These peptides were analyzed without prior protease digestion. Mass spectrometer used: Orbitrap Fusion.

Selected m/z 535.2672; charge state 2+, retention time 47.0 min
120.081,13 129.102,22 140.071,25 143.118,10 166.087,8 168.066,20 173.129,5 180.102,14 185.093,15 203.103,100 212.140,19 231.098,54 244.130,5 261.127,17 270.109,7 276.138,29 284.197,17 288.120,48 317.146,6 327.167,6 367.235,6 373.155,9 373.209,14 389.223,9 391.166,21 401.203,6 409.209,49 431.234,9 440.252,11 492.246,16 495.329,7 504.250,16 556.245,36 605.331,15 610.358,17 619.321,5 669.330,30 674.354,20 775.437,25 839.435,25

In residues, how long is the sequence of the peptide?
Length: 9 residues.

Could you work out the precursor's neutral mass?
1068.520 Da; that is (m/z − 1.00728) times 2.

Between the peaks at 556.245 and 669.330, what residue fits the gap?
The two peaks differ by 113.085; this matches leucine or isoleucine (L/I), residue mass 113.084.

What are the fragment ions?
* 203.103 = a2
* 231.098 = b2
* 409.209 = y3
* 288.120 = b3
* 556.245 = y4
* 669.330 = y5
* 276.138 = int M[Oxidation]K
* 775.437 = y7-CH4SO
* 839.435 = y7
* 391.166 = int M[Oxidation]KD
* 261.127 = int IM[Oxidation]
* 284.197 = int GII
* 492.246 = y4-CH4SO
* 504.250 = int IM[Oxidation]KD
* 605.331 = y5-CH4SO
* 373.209 = a4
* 120.081 = imm F
* 389.223 = int IM[Oxidation]K
* 431.234 = int GIIM[Oxidation]
* 166.087 = y1
* 270.109 = b3-H2O
* 401.203 = b4
* 244.130 = int KD

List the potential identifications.
* TEGIIM[Oxidation]KDF 99%